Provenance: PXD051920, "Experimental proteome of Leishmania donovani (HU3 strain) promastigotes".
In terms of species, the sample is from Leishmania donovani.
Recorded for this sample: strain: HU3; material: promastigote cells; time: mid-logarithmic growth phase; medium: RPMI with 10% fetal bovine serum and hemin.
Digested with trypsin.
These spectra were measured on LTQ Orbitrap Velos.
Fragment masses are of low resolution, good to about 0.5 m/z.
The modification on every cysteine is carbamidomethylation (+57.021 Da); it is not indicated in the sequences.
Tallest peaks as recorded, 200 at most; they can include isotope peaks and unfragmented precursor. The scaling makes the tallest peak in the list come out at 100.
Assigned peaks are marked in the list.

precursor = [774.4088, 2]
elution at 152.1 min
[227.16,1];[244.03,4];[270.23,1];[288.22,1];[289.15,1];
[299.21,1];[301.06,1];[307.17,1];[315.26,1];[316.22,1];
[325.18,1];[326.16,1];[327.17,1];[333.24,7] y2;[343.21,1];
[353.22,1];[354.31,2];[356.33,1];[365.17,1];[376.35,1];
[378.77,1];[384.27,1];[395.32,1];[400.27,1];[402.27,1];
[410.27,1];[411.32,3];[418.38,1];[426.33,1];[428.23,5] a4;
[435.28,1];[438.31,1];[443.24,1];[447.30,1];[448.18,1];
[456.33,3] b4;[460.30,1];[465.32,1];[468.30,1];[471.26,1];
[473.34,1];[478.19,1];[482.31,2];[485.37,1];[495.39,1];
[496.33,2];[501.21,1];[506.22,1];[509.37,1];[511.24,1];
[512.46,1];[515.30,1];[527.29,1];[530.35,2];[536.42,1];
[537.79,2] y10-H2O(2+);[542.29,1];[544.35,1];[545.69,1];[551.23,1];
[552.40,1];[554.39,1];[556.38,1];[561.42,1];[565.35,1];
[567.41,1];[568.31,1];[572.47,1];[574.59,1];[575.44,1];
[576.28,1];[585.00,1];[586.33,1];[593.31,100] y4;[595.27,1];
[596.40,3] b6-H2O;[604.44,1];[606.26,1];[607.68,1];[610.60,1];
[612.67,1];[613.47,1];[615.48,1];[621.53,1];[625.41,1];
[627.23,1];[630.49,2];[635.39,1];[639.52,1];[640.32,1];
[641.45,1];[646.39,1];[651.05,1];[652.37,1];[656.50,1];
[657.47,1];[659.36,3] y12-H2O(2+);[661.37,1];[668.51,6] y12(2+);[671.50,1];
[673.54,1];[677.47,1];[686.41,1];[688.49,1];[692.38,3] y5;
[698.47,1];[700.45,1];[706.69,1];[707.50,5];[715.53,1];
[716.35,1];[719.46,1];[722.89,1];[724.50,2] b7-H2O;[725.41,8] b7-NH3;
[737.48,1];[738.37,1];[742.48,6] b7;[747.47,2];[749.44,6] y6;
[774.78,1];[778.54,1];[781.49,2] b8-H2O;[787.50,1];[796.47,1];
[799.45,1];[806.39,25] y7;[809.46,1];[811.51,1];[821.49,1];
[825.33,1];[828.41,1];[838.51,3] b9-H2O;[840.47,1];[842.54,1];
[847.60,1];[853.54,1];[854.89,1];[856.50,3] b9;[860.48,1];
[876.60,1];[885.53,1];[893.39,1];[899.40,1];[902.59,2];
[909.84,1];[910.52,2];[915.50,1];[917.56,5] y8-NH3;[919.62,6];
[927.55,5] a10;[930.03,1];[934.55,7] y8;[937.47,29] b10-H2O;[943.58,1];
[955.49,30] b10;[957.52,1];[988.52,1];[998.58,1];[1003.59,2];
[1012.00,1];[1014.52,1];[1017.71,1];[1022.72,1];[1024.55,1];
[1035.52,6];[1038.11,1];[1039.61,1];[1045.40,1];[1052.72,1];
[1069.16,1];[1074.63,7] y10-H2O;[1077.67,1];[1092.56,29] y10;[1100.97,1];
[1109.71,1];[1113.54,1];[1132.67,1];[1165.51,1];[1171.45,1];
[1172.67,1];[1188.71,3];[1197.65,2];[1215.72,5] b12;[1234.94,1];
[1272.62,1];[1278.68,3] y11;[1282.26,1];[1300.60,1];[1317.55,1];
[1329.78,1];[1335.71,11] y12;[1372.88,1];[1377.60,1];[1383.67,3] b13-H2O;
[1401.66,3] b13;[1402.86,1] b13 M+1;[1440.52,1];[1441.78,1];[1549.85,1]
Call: LVGWGTQGGVPYWK
Confidence in the match: firm, 99%
Mods: none
Molecular formula: C75H106N18O18
Calculated mass: 1546.7932 Da
Mass error: +6.3 ppm
Explained intensity: 67%
Cleavages seen: 10 of 13
Observed mass: 1546.803 Da